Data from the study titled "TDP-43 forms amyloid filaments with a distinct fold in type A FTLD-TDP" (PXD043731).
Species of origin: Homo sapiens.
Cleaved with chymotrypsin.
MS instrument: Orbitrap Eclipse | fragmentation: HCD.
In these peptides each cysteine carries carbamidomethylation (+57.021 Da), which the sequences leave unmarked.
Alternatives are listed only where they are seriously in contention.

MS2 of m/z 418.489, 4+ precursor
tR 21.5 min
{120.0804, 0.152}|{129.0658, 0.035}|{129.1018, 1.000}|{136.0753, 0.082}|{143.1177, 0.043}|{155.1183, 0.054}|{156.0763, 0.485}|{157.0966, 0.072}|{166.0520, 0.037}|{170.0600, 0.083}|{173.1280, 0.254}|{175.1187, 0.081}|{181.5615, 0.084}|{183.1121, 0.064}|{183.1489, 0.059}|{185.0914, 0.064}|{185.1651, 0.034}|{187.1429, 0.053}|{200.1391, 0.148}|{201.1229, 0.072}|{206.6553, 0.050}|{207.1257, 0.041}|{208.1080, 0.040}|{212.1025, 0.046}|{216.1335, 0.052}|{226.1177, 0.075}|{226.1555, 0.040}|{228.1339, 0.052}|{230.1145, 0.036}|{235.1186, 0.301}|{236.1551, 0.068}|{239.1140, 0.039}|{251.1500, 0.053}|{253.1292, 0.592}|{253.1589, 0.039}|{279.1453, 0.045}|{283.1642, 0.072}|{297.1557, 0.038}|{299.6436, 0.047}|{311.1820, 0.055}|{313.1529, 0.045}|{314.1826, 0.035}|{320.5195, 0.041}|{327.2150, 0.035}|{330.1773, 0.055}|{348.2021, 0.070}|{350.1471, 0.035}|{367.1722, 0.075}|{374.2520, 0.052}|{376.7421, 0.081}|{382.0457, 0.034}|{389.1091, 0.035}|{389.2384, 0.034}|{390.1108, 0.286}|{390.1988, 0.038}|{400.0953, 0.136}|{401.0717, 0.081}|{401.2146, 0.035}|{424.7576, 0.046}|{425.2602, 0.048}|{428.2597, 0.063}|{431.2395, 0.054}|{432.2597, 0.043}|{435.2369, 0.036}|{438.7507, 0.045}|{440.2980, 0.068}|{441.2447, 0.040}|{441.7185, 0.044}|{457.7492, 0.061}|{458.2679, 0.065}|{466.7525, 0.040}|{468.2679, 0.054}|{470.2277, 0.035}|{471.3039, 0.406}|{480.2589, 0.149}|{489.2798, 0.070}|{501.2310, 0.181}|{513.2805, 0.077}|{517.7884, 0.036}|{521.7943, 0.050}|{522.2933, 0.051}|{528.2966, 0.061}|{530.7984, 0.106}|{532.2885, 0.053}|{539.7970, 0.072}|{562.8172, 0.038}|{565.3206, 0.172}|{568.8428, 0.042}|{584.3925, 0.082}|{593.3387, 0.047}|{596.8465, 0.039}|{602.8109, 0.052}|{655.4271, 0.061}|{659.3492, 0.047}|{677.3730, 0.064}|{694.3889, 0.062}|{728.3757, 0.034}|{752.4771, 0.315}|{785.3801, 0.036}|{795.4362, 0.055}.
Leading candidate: AKNSKPIHTTILNPH - 99%
Calculated monoisotopic mass: 1669.9264 Da
Share of listed intensity explained: 28%
Cleavages seen: 11 of 14
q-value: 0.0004
Source protein: Calcium/calmodulin-dependent protein kinase type II subunit beta (CAMK2B, Q13554)
Position in protein: 592-606
Organism: Homo sapiens
Measured neutral mass: 1669.927 Da
Fragment ions:
  156.08 y(1)
  183.11 b(2)-NH3
  200.14 b(2)
  235.12 y(2)-H2O
  253.13 y(2)
  297.16 b(3)-NH3
  314.18 b(3)
  330.18 KNS internal
  348.20 PIH internal
  350.15 y(3)-NH3
  367.17 y(3)
  401.21 b(4)
  438.75 b(8)++
  457.75 y(8)-H2O++
  466.75 y(8)++
  480.26 y(4)
  489.28 b(9)++
  530.80 b(10)-H2O++
  562.82 y(10)-H2O++
  593.34 y(5)
  694.39 y(6)
  795.44 y(7)